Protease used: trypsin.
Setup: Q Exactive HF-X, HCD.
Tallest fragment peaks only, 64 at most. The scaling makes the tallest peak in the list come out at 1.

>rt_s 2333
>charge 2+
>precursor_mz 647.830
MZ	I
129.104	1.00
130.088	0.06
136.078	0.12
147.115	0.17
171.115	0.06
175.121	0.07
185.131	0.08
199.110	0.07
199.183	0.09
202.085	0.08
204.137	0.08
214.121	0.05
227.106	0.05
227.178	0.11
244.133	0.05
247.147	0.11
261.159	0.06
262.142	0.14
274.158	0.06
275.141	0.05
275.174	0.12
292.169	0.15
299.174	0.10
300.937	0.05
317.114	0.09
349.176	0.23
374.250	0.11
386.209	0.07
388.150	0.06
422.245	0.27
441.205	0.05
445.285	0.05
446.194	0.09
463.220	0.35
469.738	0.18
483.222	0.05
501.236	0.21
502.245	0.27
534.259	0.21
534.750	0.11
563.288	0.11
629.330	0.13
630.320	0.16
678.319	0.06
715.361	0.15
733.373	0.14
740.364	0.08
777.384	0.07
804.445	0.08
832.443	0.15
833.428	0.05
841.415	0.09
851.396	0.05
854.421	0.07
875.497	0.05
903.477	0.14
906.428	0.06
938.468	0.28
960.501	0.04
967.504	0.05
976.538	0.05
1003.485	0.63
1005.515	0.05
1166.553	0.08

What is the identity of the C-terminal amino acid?
It is lysine (K).

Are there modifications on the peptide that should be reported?
No, none.

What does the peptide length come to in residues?
It contains 10 residues.

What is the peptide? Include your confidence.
{"KYPEVDWTEK": 0.99}

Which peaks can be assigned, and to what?
129.10 = y1-H2O | 130.09 = y1-NH3 | 136.08 = Y immonium | 147.12 = y1 | 274.16 = b2-H2O | 275.14 = b2-NH3 | 292.17 = b2 | 441.21 = internal-PEVD | 501.24 = b4-NH3 | 502.25 = y8^2+ | 563.29 = y4 | 678.32 = y5 | 777.38 = y6 | 906.43 = y7 | 1003.49 = y8 | 1166.55 = y9
Apparently also in the isolation window: FRGDGISVATPTGSTAYNK (3+), giving 261.16 = y2 | 733.37 = b7 | 740.36 = y7 | 832.44 = b8 | 841.42 = y8 | 903.48 = b9 | 938.47 = y9